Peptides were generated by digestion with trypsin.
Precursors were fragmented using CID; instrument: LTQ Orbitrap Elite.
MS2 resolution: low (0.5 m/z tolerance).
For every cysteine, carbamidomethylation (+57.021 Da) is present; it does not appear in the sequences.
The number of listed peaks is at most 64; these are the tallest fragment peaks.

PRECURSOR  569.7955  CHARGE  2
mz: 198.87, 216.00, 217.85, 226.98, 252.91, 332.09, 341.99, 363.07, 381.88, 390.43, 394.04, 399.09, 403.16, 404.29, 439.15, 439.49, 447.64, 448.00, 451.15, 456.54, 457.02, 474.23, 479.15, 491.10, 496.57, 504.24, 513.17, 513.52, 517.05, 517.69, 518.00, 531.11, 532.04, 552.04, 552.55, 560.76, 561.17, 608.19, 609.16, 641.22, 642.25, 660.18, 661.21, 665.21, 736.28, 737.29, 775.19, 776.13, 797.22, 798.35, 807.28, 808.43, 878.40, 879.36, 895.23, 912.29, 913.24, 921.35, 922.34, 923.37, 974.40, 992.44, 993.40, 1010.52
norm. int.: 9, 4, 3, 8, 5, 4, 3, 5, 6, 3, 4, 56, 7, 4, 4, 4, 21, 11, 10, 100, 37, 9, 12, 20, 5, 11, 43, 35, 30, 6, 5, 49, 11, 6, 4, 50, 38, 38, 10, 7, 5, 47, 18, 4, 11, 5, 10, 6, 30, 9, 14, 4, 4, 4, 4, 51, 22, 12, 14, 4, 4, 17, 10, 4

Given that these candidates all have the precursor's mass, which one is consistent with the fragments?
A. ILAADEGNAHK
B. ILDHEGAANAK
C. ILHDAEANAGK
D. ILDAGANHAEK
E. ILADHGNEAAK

(B)
Matching b and y ions: 6 for A, 22 for B, 9 for C, 9 for D and 9 for E.

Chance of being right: 99%
Peaks accounted for: 332.09 = y3, 403.16 = y4, 474.23 = y5, 531.11 = y6, 660.18 = y7, 797.22 = y8, 399.09 = y8²⁺, 912.29 = y9, 456.54 = y9²⁺, 513.17 = y10²⁺, 226.98 = b2, 341.99 = b3, 479.15 = b4, 608.19 = b5, 665.21 = b6, 736.28 = b7, 807.28 = b8, 921.35 = b9, 992.44 = b10, 895.23 = y9-NH3, 447.64 = y9-H2O²⁺, 504.24 = y10-H2O²⁺, 974.40 = b10-H2O, 451.15 = a4, 560.76 = precursor-H2O²⁺, 532.04 = y6+i, 609.16 = b5+i, 661.21 = y7+i, 737.29 = b7+i, 798.35 = y8+i, 808.43 = b8+i, 913.24 = y9+i, 993.40 = b10+i